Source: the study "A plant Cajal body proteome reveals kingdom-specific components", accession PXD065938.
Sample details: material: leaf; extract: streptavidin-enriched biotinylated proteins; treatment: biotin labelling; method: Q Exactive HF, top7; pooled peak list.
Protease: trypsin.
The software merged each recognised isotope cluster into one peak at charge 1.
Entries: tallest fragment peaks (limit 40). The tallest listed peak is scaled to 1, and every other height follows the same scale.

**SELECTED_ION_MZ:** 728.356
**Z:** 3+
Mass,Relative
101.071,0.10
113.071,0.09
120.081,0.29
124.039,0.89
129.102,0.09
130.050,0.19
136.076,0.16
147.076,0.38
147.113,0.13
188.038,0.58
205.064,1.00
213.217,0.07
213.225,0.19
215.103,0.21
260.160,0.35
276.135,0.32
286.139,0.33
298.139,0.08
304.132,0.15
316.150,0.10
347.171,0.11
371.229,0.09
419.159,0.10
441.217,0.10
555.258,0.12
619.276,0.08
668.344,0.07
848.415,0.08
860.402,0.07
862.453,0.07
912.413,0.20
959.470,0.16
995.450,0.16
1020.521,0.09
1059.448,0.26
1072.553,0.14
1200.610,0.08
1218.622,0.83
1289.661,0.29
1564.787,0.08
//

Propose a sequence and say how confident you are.
GM[+15.9949]VDSLFQAPTGTGTHHAVLQ
Match confidence: almost certain, 99%

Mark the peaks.
y1 +Q (147.076), y2 +L (260.160), y8 (862.453), y10 +GT (1020.521), y12 +PT (1218.622), y13 +A (1289.661), y15 +FQ (1564.787), b2 +GM[+15.9949] (205.064), b3 +V (304.132), b4 +D (419.159), b6 +SL (619.276), y1-NH3 (130.050), y12-H2O (1200.610), a3 (276.135), int(VD) (215.103), int(DSL-H2O) (298.139), int(DSL) (316.150), int(FQA) (347.171), imm Q (101.071), imm F (120.081)

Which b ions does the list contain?
b2, b3, b4 and b6.